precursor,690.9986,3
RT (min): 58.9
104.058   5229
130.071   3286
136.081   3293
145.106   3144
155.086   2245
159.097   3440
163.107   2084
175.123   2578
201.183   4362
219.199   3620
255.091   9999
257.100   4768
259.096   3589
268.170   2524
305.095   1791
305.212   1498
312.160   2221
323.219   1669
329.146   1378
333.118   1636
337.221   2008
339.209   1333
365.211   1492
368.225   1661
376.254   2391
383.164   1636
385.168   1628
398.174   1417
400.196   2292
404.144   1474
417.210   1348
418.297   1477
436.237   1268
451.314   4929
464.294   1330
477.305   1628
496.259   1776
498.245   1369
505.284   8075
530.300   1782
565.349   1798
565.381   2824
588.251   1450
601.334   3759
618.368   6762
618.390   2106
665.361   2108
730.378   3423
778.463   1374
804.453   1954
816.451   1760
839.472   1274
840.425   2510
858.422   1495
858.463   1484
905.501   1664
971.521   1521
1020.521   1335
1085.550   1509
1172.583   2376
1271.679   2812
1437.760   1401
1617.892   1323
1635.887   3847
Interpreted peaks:
- 305.095: b2
- 400.196: y3-NH3
- 417.210: y3
- 530.300: y4
- 601.334: y5
- 730.378: y6
- 840.425: y7-H2O
- 858.422: y7
- 971.521: y8
- 1085.550: y9
- 1172.583: y10
- 1271.679: y11
- 1635.887: y15
Shortlist:
- (+42.01)-MMMPPGLVSNLQEALQNR: secure, 99%
Mods: acetylation on the N-terminus
Share of listed intensity explained: 19%
Bonds covered: 11 of 17
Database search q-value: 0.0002
Precursor neutral mass: 2069.974 Da

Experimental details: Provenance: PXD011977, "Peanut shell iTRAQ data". The origin of the sample is Arachis hypogaea. Conditions of this sample: run type: fraction series; material: shell; extract: high-pH reversed-phase peptide fraction; itraq channels: mixed treatment conditions. The digestion used trypsin. For these measurements the instrument was TripleTOF 5600.